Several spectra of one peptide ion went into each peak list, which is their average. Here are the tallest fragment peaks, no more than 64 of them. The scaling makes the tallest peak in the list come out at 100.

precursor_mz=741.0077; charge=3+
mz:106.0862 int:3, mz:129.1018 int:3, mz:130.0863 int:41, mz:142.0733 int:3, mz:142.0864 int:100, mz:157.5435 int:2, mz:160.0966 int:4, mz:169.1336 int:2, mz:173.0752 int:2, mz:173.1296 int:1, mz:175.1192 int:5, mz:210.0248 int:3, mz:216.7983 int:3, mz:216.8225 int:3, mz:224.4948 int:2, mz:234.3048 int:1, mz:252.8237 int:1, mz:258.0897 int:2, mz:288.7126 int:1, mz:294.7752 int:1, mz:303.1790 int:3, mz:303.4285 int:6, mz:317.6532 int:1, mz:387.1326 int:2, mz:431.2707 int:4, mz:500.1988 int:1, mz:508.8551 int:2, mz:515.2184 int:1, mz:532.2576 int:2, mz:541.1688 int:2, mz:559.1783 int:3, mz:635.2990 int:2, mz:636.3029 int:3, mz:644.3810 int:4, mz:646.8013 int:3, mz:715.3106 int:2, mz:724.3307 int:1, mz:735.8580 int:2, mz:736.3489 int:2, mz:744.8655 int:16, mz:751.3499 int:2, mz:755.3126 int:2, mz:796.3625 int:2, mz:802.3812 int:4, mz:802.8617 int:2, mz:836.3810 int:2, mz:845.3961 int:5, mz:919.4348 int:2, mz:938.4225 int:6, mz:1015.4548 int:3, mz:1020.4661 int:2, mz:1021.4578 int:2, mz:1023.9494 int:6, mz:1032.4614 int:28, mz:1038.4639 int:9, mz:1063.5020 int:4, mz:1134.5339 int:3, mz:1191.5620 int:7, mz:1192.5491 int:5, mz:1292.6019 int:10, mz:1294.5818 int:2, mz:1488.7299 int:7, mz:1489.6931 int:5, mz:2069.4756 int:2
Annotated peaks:
ion	m/z
y1	175.1192
y2	303.1790
y3	431.2707
y5	644.3810
y11++	646.8013
y13-H2O++	735.8580
y13-NH3++	736.3489
y13++	744.8655
y14++	802.3812
y7	919.4348
b19-NH3++	1015.4548
y8	1020.4661
y8 13C	1021.4578
b19++	1023.9494
y9	1134.5339
y10	1191.5620
y10 13C	1192.5491
y11	1292.6019
y13	1488.7299
Suggested sequence: RGMGESN[+0.9840]PVTGNTC[+57.0215]DNVKQR
Confidence: high
Alternative assignments: R[+0.9840]GMGESNPVTGNTC[+57.0215]DNVKQR (very low)
The site of the modification is ambiguous.
Modifications: deamidation on N7 and carbamidomethylation on C14 | Chemical formula: C86H145N31O34S2 | Calculated mass: 2220.0012 Da | Matched intensity: 24% | Bonds covered: 11 of 19 | Protein match: Outer membrane protein A (ompA, P0A910) | Residues: 298-317 | Organism: Escherichia coli | Residues the ladder does not order: R1-S6, P8-V9, C14-D15, N16-V17

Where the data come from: In terms of species, the sample is from Escherichia coli. Fragment ions were generated by HCD.